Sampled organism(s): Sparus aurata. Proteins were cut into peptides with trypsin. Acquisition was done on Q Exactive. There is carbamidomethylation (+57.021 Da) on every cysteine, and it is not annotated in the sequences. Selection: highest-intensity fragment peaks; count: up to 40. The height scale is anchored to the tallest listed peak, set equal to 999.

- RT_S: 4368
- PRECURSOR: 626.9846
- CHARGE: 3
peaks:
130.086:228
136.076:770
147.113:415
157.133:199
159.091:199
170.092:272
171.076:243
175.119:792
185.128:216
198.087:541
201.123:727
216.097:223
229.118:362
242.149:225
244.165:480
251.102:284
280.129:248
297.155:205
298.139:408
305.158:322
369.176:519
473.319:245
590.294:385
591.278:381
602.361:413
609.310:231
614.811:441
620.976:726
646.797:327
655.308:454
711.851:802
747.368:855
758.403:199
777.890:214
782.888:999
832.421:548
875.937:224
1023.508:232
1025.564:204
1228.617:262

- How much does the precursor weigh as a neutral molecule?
  Result 1877.932 Da; calc: (m/z − 1.00728) × 3.

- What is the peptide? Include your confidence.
  #1 QSVAALQTQLDDYRDR, 99%

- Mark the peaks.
  782.888 (y13 2+), 747.368 (y12 2+), 711.851 (y11 2+), 175.119 (y1), 136.076 (imm Y), 201.123 (internal LD-CO), 620.976 (prec-H2O 3+), 832.421 (y14 2+), 198.087 (b2-H2O), 369.176 (b4-NH3), 655.308 (y10 2+), 298.139 (b3-NH3), 591.278 (y9 2+), 229.118 (internal LD), 646.797 (y10-NH3 2+), 305.158 (y4 2+), 609.310 (y4), 242.149 (internal LQ), 875.937 (y15 2+), 216.097 (b2), 185.128 (internal AL), 297.155 (b3-H2O), 157.133 (internal AL-CO)